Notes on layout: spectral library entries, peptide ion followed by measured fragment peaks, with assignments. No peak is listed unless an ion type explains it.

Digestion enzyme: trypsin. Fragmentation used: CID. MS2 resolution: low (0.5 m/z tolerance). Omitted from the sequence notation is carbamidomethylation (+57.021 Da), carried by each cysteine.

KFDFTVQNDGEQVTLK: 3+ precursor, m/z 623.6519
mz=460.22 int=18.3 [y4]
mz=502.45 int=26.4 [y9 2+]
mz=548.44 int=100.0 [b9 2+]
mz=566.51 int=61.7 [y10 2+]
mz=588.34 int=37.9 [y5]
mz=639.28 int=16.5 [b5]
mz=641.25 int=32.5 [b11 2+]
mz=705.46 int=38.5 [b12 2+]
mz=738.19 int=74.4 [b6]
mz=739.36 int=36.3 [b6 13C]
mz=754.73 int=29.1 [b13 2+]
mz=774.32 int=42.3 [y7]
mz=805.50 int=31.1 [b14 2+]
mz=866.30 int=33.5 [b7]
mz=1003.32 int=25.2 [y9]
Estimated confidence: 99%

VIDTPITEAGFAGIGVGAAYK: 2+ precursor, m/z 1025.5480
mz=509.24 int=33.5 [y5]
mz=608.19 int=17.2 [y6]
mz=665.34 int=88.7 [y7]
mz=666.25 int=33.8 [y7 13C]
mz=811.79 int=55.5 [y17 2+]
mz=835.37 int=100.0 [y9]
mz=836.25 int=37.8 [y9 13C]
mz=862.05 int=38.7 [y18 2+]
mz=906.29 int=71.8 [y10]
mz=907.31 int=23.7 [y10 13C]
mz=940.47 int=26.0 [b9]
mz=941.37 int=18.6 [b9 13C]
mz=1110.68 int=41.2 [y12]
mz=1181.46 int=40.3 [y13]
mz=1182.62 int=28.5 [y13 13C]
mz=1215.34 int=44.6 [b12]
mz=1216.49 int=22.9 [b12 13C]
mz=1310.47 int=17.3 [y14]
mz=1367.65 int=18.2 [b14-H2O]
mz=1385.53 int=34.7 [b14]
mz=1386.65 int=21.4 [b14 13C]
mz=1541.63 int=22.9 [b16]
Estimated confidence: 99%

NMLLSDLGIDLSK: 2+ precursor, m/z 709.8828
mz=246.02 int=28.9 [b2]
mz=331.15 int=26.5 [a3]
mz=359.07 int=99.3 [b3]
mz=462.08 int=76.7 [y4]
mz=463.13 int=24.7 [y4 13C]
mz=472.23 int=38.9 [b4]
mz=587.43 int=20.6 [y11 2+]
mz=632.20 int=63.5 [y6]
mz=633.22 int=31.7 [y6 13C]
mz=674.46 int=42.2 [b6]
mz=701.07 int=100.0 [precursor-H2O 2+]
mz=745.30 int=22.9 [y7]
mz=770.34 int=37.2 [b7-NH3]
mz=787.31 int=19.5 [b7]
mz=860.41 int=26.4 [y8]
mz=947.36 int=90.1 [y9]
mz=948.32 int=55.3 [y9 13C]
mz=957.37 int=24.9 [b9]
mz=1060.55 int=63.8 [y10]
mz=1173.57 int=27.5 [y11]
Estimated confidence: 99%